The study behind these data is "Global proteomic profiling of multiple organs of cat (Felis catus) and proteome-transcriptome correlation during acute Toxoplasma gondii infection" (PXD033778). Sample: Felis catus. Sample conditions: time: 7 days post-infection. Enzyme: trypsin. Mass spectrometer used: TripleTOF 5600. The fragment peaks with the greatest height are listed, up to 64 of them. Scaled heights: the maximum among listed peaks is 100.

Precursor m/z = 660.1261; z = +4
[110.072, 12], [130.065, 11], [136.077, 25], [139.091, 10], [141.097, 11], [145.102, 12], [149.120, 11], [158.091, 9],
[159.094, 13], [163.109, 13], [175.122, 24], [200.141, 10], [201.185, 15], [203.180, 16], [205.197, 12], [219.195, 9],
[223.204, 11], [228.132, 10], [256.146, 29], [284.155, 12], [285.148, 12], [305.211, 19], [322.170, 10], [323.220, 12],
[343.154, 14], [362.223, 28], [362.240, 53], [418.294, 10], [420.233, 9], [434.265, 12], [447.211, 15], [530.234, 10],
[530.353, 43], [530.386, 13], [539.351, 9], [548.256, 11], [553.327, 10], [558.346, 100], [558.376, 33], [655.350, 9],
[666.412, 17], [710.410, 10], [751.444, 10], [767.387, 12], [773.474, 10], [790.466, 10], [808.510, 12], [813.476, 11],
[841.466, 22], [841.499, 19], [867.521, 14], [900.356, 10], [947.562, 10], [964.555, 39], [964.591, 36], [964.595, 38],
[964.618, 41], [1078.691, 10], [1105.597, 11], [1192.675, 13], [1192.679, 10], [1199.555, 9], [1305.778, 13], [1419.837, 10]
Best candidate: [iTRAQ8plex]-GPVPWYTINLDLPPYK[iTRAQ8plex]R
Probability correct: 0.99
Modifications: an iTRAQ 8-plex tag on the N-terminus and an iTRAQ 8-plex tag on K16; Elemental formula: C112[13C]14H193N29[15N]2O30; Precursor mass error: -7.1 ppm; Explained intensity: 39%; Bonds covered: 10 of 16; Precursor neutral mass: 2636.475 Da
Fragment assignments:
136.077 immonium Y
158.091 y1-NH3
159.094 immonium W
175.122 y1
305.211 tag ion
362.240 b1
434.265 y4++
530.353 a3
558.346 b3
710.410 y9++
841.499 b5
867.521 y4
947.562 y5-NH3
964.591 y5
1105.597 b7
1192.679 y7
1305.778 y8
1419.837 y9